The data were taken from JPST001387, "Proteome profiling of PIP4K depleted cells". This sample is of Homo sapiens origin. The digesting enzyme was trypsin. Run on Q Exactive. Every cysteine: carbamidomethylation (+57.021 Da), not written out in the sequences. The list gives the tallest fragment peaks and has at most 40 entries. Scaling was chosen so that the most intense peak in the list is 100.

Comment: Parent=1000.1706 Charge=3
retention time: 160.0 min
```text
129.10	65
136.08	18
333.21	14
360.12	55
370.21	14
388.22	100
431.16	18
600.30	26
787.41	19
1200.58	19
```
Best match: [Acetyl]-MEGAKPTLQLVYQAVQALYHDPDPSGK - tentative
Observed mass: 2997.490 Da
Fragment ions: 129.10 -> y1-H2O; 136.08 -> imm(Y); 360.12 -> b3; 370.21 -> y4-H2O; 388.22 -> y4; 431.16 -> b4; 600.30 -> y6